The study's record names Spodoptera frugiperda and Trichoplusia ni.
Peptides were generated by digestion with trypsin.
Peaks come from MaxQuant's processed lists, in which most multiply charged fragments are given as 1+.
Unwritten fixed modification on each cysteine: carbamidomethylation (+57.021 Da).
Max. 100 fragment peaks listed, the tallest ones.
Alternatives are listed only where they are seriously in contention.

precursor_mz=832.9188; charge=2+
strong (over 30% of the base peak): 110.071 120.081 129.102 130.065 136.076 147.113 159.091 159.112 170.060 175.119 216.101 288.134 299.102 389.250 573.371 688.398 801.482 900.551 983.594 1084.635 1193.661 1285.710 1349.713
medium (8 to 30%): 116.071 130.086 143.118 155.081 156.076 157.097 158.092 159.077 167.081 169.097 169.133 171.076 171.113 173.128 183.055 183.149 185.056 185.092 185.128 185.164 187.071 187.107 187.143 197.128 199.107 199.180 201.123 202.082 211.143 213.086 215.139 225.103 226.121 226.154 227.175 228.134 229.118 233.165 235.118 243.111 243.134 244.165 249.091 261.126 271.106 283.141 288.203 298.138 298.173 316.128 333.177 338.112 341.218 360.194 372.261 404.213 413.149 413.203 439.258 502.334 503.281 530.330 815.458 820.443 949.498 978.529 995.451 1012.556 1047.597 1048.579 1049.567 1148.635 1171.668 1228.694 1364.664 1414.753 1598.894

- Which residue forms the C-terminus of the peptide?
  R, that is, arginine.

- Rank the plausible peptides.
  WEGGSTM(ox)VLDAITLR - high

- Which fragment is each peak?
  y1 175.12
y2 288.20
y3 389.25
y4 502.33
y5 573.37
y6 688.40
y7 801.48
y8 900.55
y10 1148.64
y13 1349.71
b2 316.13
y1-17 158.09
y9-64 983.59
y10-64 1084.64
y11-64 1171.67
y12-64 1228.69
y13-64 1285.71
y14-64 1414.75
a2 288.13
internal GGS 202.08
internal M(ox)VL 360.19
Imm-W 159.09

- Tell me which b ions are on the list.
  b2.

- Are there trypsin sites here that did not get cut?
  No missed cleavages.

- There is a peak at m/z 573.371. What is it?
  m/z 573.371 is y5: the last 5 residues (AITLR), charge 1+.

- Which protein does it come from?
  DNA mismatch repair protein (LOC118281706, A0A9R0DKA6, Spodoptera frugiperda), residues 522 to 536 (other genes whose proteins hold it: 2).